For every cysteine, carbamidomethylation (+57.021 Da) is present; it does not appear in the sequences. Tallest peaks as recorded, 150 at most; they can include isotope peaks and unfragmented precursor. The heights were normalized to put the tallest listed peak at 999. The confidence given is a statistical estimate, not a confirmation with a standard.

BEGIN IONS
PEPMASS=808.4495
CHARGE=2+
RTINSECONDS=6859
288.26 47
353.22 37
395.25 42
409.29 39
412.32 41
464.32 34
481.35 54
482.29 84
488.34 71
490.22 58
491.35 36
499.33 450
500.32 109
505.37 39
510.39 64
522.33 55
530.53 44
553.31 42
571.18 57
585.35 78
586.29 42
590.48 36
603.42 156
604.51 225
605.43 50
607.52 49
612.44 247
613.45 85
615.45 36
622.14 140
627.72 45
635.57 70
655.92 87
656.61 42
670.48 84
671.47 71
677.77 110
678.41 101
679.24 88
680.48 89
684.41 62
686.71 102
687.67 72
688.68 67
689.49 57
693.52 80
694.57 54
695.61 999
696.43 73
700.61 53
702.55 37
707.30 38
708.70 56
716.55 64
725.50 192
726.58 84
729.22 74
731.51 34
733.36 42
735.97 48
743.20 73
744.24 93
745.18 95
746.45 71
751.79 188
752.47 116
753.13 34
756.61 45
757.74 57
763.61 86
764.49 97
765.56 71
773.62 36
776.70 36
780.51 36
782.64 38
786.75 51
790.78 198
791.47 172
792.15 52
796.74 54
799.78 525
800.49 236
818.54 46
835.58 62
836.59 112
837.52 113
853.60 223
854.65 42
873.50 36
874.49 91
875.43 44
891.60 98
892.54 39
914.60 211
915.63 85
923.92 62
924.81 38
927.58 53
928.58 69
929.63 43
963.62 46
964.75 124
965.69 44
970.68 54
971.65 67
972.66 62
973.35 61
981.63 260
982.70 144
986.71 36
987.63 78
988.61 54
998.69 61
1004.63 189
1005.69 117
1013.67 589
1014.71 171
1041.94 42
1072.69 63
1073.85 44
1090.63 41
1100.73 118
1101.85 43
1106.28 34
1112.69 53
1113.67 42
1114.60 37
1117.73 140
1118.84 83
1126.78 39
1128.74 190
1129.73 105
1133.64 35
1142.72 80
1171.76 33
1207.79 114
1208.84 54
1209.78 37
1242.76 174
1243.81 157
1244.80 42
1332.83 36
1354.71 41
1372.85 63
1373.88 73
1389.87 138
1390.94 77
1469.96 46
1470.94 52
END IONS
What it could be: {"ILFNFQQLLSQHK": "secure"}
Mods: none; Theoretical neutral mass: 1614.8882 Da; Matched intensity: 46%; Species: Bacillus subtilis; Precursor neutral mass: 1614.884 Da; Order taken from the database: none
Interpreted peaks: y3-NH3 at 395.25, y3 at 412.32, y4-H2O at 481.35, y4-NH3 at 482.29, b4 at 488.34, y4 at 499.33, y4 iso1 at 500.32, a5 at 607.52, y5 at 612.44, y5 iso1 at 613.45, y10++ at 622.14, b5 at 635.57, y11++ at 695.61, y6 at 725.50, y6 iso1 at 726.58, b6-NH3 at 746.45, b6 at 763.61, parent-H2O++ at 799.78, y7-H2O at 835.58, y7-NH3 at 836.59, y7 at 853.60, y7 iso1 at 854.65, b7-H2O at 873.50, b7-NH3 at 874.49, b7-NH3 iso1 at 875.43, b7 at 891.60, b7 iso1 at 892.54, y8-H2O at 963.62, y8 at 981.63, y8 iso1 at 982.70, b8-H2O at 986.71, b8-NH3 at 987.63, b8-NH3 iso1 at 988.61, b8 at 1004.63, b8 iso1 at 1005.69, b9-NH3 at 1100.73, b9-NH3 iso1 at 1101.85, b9 at 1117.73, b9 iso1 at 1118.84, y9 at 1128.74, y9 iso1 at 1129.73, y10 at 1242.76, y10 iso1 at 1243.81, b11 at 1332.83, y11 at 1389.87, y11 iso1 at 1390.94, b12 at 1469.96, b12 iso1 at 1470.94

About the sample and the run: Sample origin: Bacillus subtilis subsp. subtilis str. 168. Sample details: strain: 168 trp+; material: cells; extract: trypsin digest; method: LTQ Orbitrap Elite, CID. The digesting enzyme was trypsin. Ion dissociation was performed by CID. Fragments were measured at unit resolution, so match them within 0.5 m/z.